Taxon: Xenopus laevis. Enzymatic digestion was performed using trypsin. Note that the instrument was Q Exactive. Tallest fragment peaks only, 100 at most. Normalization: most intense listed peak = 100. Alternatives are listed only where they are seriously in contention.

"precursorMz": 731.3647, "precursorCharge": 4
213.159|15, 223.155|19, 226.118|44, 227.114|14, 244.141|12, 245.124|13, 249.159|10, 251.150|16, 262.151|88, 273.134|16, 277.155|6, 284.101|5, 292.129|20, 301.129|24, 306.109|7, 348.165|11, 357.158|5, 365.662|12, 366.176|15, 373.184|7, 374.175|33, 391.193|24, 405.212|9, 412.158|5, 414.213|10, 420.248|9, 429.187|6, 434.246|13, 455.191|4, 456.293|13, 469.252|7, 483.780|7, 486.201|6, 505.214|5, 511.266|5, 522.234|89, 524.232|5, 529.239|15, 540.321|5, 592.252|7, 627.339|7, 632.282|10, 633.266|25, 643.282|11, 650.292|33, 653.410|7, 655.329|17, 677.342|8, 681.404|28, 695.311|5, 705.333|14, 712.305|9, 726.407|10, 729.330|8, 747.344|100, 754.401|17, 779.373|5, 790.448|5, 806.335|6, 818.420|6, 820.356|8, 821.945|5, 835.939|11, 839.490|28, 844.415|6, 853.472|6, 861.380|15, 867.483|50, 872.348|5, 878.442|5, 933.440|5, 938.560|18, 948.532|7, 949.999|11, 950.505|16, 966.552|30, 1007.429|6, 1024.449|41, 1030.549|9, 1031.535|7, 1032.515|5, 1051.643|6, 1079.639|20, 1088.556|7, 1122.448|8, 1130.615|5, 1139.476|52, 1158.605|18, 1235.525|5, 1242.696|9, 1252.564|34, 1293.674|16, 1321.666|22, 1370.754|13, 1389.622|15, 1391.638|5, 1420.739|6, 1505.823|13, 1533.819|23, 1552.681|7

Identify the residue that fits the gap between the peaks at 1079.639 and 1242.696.
The distance between the peaks is 163.057, which fits the residue mass of tyrosine (Y), 163.063.

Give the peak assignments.
262.151: y2 +SR
391.193: y3 +E
522.234: y4 +M
650.292: y5 +Q
747.344: y6 +P
374.175: y6(2+)
861.380: y7 +N
1024.449: y8 +Y
1139.476: y9 +D
1252.564: y10 +I
1389.622: y11 +H
695.311: y11(2+)
1552.681: y12 +Y
213.159: b2 +LV
456.293: b4 +SR
681.404: b6 +PQ
867.483: b7 +W
434.246: b7(2+)
966.552: b8 +V
483.780: b8(2+)
1079.639: b9 +L
540.321: b9(2+)
1242.696: b10 +Y
1370.754: b11 +Q
1533.819: b12 +Y
835.939: b13(2+) +H
949.999: b15(2+) +ID
1031.535: b16(2+) +Y
1088.556: b17(2+) +N
244.141: y2-18
245.124: y2-17
373.184: y3-18
632.282: y5-18
633.266: y5-17
729.330: y6-18
365.662: y6-17(2+)
1007.429: y8-17
1122.448: y9-17
1235.525: y10-17
948.532: b8-18
653.410: a6
839.490: a7
938.560: a8
1051.643: a9
1505.823: a12
223.155: int(HI-28)
226.118: int(PQ)
249.159: int(LY-28)
251.150: int(HI)
273.134: int(YH-28)
277.155: int(LY)
292.129: int(YQ)
301.129: int(YH)
357.158: int(PQM)
366.176: int(HID)
405.212: int(LYQ)
414.213: int(QWV)
429.187: int(QYH)
455.191: int(YQY)
469.252: int(SRPQ)
486.201: int(PQME)
511.266: int(PQWV)
529.239: int(YHID)
592.252: int(YQYH)
950.505: b15(2+) 13C

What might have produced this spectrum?
1. LVSRPQWVLYQYHIDYNPQMESR 0.99